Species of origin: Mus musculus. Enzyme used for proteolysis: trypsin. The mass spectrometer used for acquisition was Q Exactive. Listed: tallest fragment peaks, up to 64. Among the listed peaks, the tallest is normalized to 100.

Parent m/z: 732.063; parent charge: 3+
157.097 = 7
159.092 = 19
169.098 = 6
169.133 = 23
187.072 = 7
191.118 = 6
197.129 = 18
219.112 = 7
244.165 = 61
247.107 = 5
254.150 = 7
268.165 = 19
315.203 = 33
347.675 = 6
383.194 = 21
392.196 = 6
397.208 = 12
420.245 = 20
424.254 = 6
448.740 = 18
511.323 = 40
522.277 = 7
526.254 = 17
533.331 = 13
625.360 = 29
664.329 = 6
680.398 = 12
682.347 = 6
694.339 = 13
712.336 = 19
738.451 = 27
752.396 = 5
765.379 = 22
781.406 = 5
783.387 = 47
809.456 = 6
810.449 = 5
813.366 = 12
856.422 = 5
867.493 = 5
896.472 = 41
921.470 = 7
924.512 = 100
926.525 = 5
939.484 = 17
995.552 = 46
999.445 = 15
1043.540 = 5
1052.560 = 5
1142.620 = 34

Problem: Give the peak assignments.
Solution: y2 +PK = 244.165, y3 +A = 315.203, y5 +PV = 511.323, y6 +N = 625.360, y7 +L = 738.451, y8 +E = 867.493, y9 +G = 924.512, y10 +A = 995.552, y11 +F = 1142.620, b2 +GV = 157.097, b3 +P = 254.150, b5 +VA = 424.254, b7 +EE = 682.347, b8 +V = 781.406, b10 +SA = 939.484, b11 +L = 1052.560, b7-H2O = 664.329, int AP = 169.098, int VP-CO = 169.133, int GE = 187.072, int FA-CO = 191.118, int VP = 197.129, int FA = 219.112, int PVA = 268.165, int PVAE = 397.208, int PVAEE = 526.254

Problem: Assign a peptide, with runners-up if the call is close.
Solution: GVPVAEEVSALFAGELNPVAPK (0.99)

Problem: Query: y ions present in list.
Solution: y2, y3, y5, y6, y7, y8, y9, y10 and y11.

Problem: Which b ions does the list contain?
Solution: b2, b3, b5, b7, b8, b10 and b11.